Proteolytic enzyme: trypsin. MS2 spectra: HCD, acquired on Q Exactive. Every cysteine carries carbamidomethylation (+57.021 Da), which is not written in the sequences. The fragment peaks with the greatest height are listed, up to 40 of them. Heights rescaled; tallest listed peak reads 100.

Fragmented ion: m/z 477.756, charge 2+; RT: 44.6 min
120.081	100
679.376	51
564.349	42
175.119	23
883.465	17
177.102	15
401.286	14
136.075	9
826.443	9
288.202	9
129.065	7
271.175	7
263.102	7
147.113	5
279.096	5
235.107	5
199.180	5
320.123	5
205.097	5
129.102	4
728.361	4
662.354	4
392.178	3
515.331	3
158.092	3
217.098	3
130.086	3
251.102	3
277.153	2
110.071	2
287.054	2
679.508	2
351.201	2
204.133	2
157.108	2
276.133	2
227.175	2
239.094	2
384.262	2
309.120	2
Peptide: AGFDYLLR (99%)
PTMs: none
Intensity explained: 91%
Bonds covered: 7 of 7
Observed mass: 953.497 Da
Order not fixed by the main ion series: none
Peaks accounted for:
m/z 120.081: imm(F)
m/z 129.065: b2
m/z 136.075: imm(Y)
m/z 157.108: y1-H2O
m/z 158.092: y1-NH3
m/z 175.119: y1
m/z 177.102: GF-CO internal
m/z 199.180: LL-CO internal
m/z 205.097: GF internal
m/z 227.175: LL internal
m/z 235.107: FD-CO internal
m/z 251.102: DY-CO internal
m/z 263.102: FD internal
m/z 271.175: y2-NH3
m/z 276.133: b3
m/z 277.153: YL internal
m/z 279.096: DY internal
m/z 288.202: y2
m/z 320.123: GFD internal
m/z 384.262: y3-NH3
m/z 392.178: DYL internal
m/z 401.286: y3
m/z 564.349: y4
m/z 662.354: y5-NH3
m/z 679.376: y5
m/z 826.443: y6
m/z 883.465: y7